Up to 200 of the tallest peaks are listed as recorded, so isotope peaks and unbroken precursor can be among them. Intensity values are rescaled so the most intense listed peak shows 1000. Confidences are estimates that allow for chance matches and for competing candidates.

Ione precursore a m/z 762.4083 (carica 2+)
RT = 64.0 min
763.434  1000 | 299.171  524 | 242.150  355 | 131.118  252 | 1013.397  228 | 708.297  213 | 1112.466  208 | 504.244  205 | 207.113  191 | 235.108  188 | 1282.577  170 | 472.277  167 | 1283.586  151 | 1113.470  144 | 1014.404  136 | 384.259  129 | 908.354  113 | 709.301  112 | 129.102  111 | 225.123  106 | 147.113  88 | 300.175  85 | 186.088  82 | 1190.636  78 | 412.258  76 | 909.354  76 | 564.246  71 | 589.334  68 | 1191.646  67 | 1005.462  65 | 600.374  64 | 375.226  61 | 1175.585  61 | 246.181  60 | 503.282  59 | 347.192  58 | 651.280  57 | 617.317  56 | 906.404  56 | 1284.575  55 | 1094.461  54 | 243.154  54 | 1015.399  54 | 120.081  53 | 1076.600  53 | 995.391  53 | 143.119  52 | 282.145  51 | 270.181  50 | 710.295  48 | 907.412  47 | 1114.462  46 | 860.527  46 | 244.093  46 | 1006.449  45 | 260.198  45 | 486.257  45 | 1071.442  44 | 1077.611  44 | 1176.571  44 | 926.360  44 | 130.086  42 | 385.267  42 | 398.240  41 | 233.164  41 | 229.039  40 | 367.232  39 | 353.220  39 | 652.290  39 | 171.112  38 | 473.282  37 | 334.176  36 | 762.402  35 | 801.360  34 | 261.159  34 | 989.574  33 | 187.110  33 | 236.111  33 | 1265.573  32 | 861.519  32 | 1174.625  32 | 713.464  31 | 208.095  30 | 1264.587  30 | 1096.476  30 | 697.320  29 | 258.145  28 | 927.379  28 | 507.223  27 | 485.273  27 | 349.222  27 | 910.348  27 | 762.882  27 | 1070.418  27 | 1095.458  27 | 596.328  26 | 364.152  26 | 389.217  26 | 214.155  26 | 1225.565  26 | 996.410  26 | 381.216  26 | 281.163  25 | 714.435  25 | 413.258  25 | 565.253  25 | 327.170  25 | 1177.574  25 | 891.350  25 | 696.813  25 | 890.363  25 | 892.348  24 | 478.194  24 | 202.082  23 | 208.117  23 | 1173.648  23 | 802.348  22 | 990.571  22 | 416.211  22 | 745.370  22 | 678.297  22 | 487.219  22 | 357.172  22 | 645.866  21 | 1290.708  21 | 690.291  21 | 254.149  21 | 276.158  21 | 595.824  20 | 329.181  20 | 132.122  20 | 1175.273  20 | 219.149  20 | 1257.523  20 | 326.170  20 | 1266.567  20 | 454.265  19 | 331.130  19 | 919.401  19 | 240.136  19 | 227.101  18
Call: SFVNSEFLKPEVK
Match confidence: 99%
PTMs: none
Precursor error: -0.7 ppm
Matched intensity: 17%
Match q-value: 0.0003
Protein match: Isoform Beta-II of Protein kinase C beta type (PRKCB, P05771-2)
Protein positions: 660-672
Organism: Homo sapiens
Cleavage: one end was not made by the enzyme
Peak labels:
120.08 → imm(F)
129.10 → y1-H2O
130.09 → y1-NH3
147.11 → y1
207.11 → a2
208.12 → a2 iso1
235.11 → b2
236.11 → b2 iso1
246.18 → y2
334.18 → b3
375.23 → y3
454.27 → y4-H2O
472.28 → y4
473.28 → y4 iso1
595.82 → y10++
596.33 → y10++ iso1
600.37 → y5
713.46 → y6
860.53 → y7
989.57 → y8
990.57 → y8 iso1
1076.60 → y9
1077.61 → y9 iso1
1190.64 → y10
1191.65 → y10 iso1

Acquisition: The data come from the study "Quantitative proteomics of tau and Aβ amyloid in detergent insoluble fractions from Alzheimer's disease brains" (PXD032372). In terms of species, the sample is from Homo sapiens. 1% sarkosyl extraction of frontal cortex, 100,000g pellet, trypsin or Lys-N digestion, stable isotope labelled standards, label-free LC-MS/MS on Orbitrap. Sample details: material: frontal cortex; clinical group: Alzheimer's disease. Digestion protease: trypsin. The spectra come from Orbitrap Eclipse, and fragmentation was by HCD.